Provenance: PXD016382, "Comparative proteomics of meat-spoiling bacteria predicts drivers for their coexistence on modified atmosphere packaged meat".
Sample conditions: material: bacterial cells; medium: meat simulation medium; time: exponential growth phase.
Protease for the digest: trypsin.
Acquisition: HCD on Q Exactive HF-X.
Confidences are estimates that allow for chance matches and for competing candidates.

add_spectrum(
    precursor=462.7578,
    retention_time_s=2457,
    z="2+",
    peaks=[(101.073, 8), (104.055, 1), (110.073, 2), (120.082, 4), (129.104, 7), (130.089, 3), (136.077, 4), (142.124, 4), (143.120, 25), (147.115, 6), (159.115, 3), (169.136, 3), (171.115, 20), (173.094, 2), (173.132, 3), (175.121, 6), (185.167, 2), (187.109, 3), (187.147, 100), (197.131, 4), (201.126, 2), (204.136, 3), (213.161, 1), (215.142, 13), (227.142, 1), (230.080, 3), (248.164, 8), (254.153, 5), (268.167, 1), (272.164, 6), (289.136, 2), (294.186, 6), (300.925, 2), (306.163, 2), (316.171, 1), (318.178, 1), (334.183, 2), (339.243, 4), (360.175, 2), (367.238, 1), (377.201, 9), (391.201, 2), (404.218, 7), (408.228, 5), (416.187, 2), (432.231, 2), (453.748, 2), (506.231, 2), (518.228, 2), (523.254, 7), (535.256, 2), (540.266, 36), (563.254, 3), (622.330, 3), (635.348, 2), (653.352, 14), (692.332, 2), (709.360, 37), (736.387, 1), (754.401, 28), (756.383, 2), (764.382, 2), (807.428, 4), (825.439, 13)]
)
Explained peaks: 104.055 (Imm-M), 136.077 (Imm-Y), 143.120 (a2), 171.115 (b2), 173.094 (int(AT)), 175.121 (y1), 254.153 (b3-H2O), 272.164 (b3), 289.136 (y2-NH3), 306.163 (y2), 360.175 (y3-NH3), 367.238 (b4-H2O), 377.201 (y3), 404.218 (y7-H2O(2+)), 453.748 (precursor-H2O(2+)), 540.266 (y4), 653.352 (y5), 736.387 (y6-H2O), 754.401 (y6), 807.428 (y7-H2O), 825.439 (y7)
Potential peptides: {"VATLYAMR": "99%"}
Precursor error: +12.1 ppm | Cleavages seen: 7 of 7 | Protein match: GNAT family N-acetyltransferase (KII88_00090, A0AB35FW22) | Organism: Leuconostoc gelidum | Observed mass: 923.501 Da
Probable co-eluting peptide: TISVDNFK, charge 2, m/z 462.25; its peaks: 147.115 (y1), 215.142 (b2), 294.186 (y2), 408.228 (y3), 523.254 (y4), 622.330 (y5), 709.360 (y6)